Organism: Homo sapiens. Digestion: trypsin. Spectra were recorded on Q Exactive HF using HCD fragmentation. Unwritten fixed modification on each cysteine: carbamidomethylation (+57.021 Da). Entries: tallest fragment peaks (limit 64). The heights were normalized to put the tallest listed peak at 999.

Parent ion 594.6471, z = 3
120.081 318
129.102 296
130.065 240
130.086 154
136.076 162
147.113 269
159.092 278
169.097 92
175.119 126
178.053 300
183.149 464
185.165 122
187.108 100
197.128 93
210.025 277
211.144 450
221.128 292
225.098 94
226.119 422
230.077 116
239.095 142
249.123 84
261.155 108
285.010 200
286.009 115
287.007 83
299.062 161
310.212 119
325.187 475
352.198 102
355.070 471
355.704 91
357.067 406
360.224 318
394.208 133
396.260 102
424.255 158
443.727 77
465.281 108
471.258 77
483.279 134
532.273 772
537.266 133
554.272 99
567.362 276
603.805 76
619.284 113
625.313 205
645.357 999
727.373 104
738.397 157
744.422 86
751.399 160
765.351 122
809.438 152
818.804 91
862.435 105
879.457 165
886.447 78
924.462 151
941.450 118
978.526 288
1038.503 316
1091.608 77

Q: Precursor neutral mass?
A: 1780.919 Da, which is the difference m/z − 1.00728 multiplied by 3.

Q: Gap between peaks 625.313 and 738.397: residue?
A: Here the gap is 113.084, a match for leucine or isoleucine (L/I) with its residue mass of 113.084.

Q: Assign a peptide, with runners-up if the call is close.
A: LTHLCLADNVLGDGGVK, firm

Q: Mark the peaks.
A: y(1)-H2O at 129.102 | y(1)-NH3 at 130.086 | y(1) at 147.113 | b(2)-H2O at 197.128 | internal GDG at 230.077 | b(3) at 352.198 | y(4) at 360.224 | b(4) at 465.281 | y(6) at 532.273 | b(5) at 625.313 | y(7) at 645.357 | b(6) at 738.397 | y(8) at 744.422 | b(7) at 809.438 | b(8) at 924.462 | b(9) at 1038.503

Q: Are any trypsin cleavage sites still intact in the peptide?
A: No.